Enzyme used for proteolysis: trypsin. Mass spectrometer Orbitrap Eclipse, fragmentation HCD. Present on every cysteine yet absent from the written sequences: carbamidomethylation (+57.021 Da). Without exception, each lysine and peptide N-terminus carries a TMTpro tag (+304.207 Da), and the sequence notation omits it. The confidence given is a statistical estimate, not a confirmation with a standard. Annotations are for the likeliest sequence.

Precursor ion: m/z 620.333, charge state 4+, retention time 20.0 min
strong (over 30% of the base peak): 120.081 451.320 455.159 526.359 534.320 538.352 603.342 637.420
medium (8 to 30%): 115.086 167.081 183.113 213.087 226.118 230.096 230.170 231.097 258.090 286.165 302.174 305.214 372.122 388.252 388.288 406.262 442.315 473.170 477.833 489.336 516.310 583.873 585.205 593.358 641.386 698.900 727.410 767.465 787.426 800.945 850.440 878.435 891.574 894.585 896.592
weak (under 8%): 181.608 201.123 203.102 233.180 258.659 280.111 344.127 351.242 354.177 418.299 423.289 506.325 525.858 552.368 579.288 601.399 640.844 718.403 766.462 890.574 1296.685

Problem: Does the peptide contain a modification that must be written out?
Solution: The answer is no.

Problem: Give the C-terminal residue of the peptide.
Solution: K (lysine).

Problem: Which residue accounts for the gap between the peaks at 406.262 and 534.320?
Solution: Difference 128.058, in line with glutamine (Q) (residue mass 128.059).

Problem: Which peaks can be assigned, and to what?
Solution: y1 451.320 | y2²⁺ 442.315 | y3²⁺ 477.833 | y4²⁺ 526.359 | y4³⁺ 351.242 | y5²⁺ 583.873 | y6²⁺ 641.386 | y7²⁺ 698.900 | y8²⁺ 727.410 | y9²⁺ 800.945 | b1 406.262 | b2 534.320 | b4 718.403 | b5 878.435 | b2-H2O 516.310 | b3-H2O 603.342 | a2 506.325 | a3 593.358 | a5 850.440 | int DP 213.087 | int PC-CO 230.096 | int PC 258.090 | int PAK 601.399 | immonium F 120.081 | whole tag 305.214

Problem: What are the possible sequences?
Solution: TQSPCFGDDDPAKK, 99%

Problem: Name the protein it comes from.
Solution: Secernin-1 (SCRN1, Q12765), residues 320 to 333.

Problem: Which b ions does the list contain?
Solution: b1, b2, b4 and b5.

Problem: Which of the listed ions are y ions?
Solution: y1, y2, y3, y4, y5, y6, y7, y8 and y9.